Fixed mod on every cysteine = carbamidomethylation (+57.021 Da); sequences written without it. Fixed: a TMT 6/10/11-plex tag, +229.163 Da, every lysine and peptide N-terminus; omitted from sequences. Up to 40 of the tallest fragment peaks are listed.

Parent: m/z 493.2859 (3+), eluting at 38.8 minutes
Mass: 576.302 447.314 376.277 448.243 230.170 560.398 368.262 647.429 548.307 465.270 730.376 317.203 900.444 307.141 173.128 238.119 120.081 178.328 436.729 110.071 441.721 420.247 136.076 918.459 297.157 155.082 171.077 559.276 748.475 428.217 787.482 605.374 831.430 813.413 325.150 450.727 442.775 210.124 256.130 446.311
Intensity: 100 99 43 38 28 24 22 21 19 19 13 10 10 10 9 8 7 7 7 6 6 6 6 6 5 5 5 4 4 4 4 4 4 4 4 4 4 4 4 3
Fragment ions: y(1) (376.28), y(2) (447.31), y(3) (560.40), y(4) (647.43), y(5) (748.48), b(1) (317.20), b(2) (448.24), b(3) (576.30), b(5) (730.38), b(6) (831.43), b(7) (918.46), y(6)-H2O (787.48), y(7)-H2O 2+ (442.78), b(3)-NH3 (559.28), b(6)-H2O (813.41), b(7)-H2O (900.44), a(2) (420.25), a(3) (548.31), int(PG) (155.08), int(PGT-H2O) (238.12), int(PGT) (256.13), whole tag (230.17)
Top hit: SMQPGTSLAK (prob. 0.99)
PTMs: only the fixed ones; Precursor error: -1.2 ppm; Share of listed intensity explained: 78%; Backbone bonds with an ion: 8 of 9; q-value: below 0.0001; Observed mass: 1476.836 Da; Order not shown by the fragments: P4-G5

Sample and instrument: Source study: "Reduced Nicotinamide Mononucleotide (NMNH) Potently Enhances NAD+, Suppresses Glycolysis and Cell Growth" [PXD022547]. Sample source (organism): Homo sapiens. Recorded for this sample: material: cultured cells. Digestion protease: trypsin. Mass spectrometer: Orbitrap Fusion Lumos. Fragmentation method: HCD.